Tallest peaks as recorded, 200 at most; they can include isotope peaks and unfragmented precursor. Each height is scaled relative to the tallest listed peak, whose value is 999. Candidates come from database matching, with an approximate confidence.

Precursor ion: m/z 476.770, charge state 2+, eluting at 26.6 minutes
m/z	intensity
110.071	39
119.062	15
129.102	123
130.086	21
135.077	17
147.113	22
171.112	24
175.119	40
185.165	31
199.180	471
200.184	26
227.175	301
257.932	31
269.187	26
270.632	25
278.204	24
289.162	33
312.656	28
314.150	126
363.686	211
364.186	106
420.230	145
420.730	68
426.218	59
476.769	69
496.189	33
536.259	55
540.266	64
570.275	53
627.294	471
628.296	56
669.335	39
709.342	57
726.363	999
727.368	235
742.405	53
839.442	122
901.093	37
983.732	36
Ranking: {"IIVSNHGGR": "confident, 99%"}
Bonds covered: 7 of 8
Observed mass: 951.525 Da
Order not fixed by the main ion series: none
Interpreted peaks:
y1 175.119
y3 289.162
y4 426.218
y5 540.266
y5 2+ 270.632
y6 627.294
y6 2+ 314.150
y7 726.363
y7 2+ 363.686
y8 839.442
y8 2+ 420.230
b2 227.175
y7-NH3 709.342
a2 199.180
parent 2+ 476.769
imm H 110.071
a2 isotope 200.184
y7 2+ isotope 364.186
y8 2+ isotope 420.730
y6 isotope 628.296
y7 isotope 727.368

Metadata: This sample is of Homo sapiens origin. Fragmentation method: HCD.